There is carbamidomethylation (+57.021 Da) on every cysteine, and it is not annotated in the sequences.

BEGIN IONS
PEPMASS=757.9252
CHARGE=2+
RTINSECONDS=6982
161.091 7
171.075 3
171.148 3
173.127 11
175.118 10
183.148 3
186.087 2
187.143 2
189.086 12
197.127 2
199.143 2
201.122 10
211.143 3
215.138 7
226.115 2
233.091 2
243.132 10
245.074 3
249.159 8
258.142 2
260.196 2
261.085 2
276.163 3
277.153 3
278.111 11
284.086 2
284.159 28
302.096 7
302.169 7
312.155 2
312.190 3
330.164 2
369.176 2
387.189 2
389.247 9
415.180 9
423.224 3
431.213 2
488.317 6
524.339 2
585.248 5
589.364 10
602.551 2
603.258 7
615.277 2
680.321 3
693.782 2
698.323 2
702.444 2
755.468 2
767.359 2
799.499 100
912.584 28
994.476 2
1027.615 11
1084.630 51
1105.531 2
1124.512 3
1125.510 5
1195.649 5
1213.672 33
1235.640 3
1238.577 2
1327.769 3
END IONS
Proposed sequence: TSLEGDLPITVITR, probability 99%
Precursor error: +0.4 ppm | Backbone bonds with an ion: 12 of 13 | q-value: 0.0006 | Observed mass: 1513.836 Da | Order taken from the database: T1-S2
Peak assignments:
175.118 → y1
276.163 → y2
389.247 → y3
488.317 → y4
589.364 → y5
702.444 → y6
799.499 → y7
912.584 → y8
1027.615 → y9
1084.630 → y10
1213.672 → y11
189.086 → b2
302.169 → b3
431.213 → b4
603.258 → b6
1195.649 → y11-18
171.075 → b2-18
284.159 → b3-18
585.248 → b6-18
698.323 → b7-18
161.091 → a2
173.127 → SL-28 internal
183.148 → LP-28 internal
187.143 → IT-28 internal
197.127 → IT-18 internal
201.122 → SL internal
211.143 → LP internal
215.138 → IT internal
243.132 → LE internal
284.086 → EGD-18 internal
302.096 → EGD internal
312.155 → SLE-18 internal
312.190 → PIT internal
330.164 → SLE internal
415.180 → LEGD internal
524.339 → PITVI internal

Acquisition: Digested with trypsin. The peptides were measured on Q Exactive.